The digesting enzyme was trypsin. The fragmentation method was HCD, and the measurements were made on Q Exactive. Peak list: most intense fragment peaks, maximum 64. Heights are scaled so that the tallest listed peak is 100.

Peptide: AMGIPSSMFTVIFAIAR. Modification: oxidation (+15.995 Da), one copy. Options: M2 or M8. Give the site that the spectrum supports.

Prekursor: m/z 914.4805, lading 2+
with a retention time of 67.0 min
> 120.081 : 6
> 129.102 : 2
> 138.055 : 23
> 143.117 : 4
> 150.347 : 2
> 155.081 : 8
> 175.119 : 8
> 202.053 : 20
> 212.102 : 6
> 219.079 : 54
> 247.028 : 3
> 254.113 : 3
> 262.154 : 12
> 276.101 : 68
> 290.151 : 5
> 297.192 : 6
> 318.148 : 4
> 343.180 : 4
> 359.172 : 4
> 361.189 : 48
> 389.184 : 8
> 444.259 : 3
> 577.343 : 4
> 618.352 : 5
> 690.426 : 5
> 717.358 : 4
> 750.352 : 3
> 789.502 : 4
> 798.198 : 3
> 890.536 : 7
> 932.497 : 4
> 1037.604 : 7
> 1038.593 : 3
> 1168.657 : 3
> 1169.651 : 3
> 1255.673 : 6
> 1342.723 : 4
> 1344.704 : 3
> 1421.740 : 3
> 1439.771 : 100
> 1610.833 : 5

The signal assigned to b2 at 219.079, b3 at 276.101 and y13 at 1439.771 is compatible with M2 and not with M8. The modification sits at M2, so the peptide is AM(ox)GIPSSMFTVIFAIAR.

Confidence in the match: 99%
Fragment assignments: y13 1439.771, b3 276.101, b2 219.079, a4 361.189, b2-CH4SO 155.081, y1 175.119, b4 389.184, y8 890.536, y9 1037.604, y11 1255.673, immonium F 120.081, b3-CH4SO 212.102, y6 690.426, M(ox)GI internal 318.148, y7 789.502, y5 577.343, y12 1342.723, y10 iso1 1169.651, y10 1168.657, y13-H2O 1421.740